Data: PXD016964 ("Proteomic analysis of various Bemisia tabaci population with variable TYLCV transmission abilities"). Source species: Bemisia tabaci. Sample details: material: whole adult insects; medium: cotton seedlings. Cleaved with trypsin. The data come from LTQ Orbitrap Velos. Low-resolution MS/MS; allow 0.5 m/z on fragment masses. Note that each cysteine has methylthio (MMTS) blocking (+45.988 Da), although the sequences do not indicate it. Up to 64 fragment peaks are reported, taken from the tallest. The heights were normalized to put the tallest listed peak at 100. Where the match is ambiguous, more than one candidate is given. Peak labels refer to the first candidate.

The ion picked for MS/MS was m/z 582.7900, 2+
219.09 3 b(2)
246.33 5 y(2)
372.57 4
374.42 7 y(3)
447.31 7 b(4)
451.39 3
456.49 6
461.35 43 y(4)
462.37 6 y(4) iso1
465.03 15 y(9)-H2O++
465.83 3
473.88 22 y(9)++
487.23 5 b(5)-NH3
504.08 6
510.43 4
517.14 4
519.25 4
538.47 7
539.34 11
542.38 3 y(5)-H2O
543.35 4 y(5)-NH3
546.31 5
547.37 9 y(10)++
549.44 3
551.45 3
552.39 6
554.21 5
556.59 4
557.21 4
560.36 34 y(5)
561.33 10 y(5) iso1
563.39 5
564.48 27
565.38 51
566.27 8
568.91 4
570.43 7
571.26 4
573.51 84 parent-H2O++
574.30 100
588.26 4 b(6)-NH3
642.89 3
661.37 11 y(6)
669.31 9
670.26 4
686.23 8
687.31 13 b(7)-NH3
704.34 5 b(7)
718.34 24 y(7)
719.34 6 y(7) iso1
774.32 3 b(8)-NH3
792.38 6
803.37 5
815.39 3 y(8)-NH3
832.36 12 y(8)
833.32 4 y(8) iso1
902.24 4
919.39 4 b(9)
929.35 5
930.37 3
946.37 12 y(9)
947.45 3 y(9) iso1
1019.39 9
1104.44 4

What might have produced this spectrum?
AFNNGTVSQAR (very strong)

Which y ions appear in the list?
y2, y3, y4, y5, y6, y7, y8, y9 and y10.

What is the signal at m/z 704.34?
Peak at m/z 704.34, assigned b(7): the first 7 residues (AFNNGTV), charge 1+.